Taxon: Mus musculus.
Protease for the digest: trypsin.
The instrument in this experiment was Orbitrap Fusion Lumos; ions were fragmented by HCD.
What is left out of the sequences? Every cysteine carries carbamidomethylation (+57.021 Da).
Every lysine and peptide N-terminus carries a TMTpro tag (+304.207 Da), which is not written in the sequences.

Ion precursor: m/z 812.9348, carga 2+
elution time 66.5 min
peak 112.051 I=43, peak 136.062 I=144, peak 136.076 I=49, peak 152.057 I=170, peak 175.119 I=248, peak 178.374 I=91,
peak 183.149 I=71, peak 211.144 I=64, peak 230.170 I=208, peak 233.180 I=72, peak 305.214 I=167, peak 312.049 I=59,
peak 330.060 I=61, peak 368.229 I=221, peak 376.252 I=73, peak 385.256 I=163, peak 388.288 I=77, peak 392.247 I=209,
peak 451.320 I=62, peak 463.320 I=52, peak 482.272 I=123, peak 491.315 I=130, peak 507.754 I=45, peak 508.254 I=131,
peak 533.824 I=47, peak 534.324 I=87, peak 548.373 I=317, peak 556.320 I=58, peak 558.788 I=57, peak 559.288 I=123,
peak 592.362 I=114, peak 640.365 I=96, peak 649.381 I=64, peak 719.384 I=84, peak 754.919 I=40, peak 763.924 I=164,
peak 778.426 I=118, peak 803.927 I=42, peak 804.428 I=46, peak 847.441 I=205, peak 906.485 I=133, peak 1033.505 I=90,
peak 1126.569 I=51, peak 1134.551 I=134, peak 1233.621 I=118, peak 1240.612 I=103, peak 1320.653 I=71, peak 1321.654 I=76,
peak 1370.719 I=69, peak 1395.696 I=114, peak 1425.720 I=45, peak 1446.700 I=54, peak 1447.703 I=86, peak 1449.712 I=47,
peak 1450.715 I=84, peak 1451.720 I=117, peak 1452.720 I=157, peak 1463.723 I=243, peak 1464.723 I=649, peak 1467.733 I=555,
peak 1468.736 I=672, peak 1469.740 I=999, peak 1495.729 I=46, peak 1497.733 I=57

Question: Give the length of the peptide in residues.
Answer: 12 residues.

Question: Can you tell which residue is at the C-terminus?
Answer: Arginine, i.e. R.

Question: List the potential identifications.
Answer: SVTGEQYGNPIR, very strong, 99%

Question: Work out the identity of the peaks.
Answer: 175.12 -> y1; 385.26 -> y3; 556.32 -> y5; 719.38 -> y6; 847.44 -> y7; 1033.51 -> y9; 1134.55 -> y10; 1233.62 -> y11; 392.25 -> b1; 491.32 -> b2; 592.36 -> b3; 649.38 -> b4; 778.43 -> b5; 906.49 -> b6; 1126.57 -> b8; 1240.61 -> b9; 368.23 -> y3-NH3; 482.27 -> y4-NH3; 508.25 -> y9-H2O++; 463.32 -> a2; 803.93 -> prec-H2O++; 804.43 -> prec-NH3++; 136.08 -> imm. Y; 305.21 -> cleaved tag

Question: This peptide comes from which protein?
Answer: Stromal cell-derived factor 2-like protein 1 (Sdf2l1, Q9ESP1), residues 172 to 183.

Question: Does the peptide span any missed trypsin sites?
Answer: None present.

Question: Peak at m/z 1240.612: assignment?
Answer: m/z 1240.612 is assigned as b9, that is, the first 9 residues (SVTGEQYGN), charge 1+.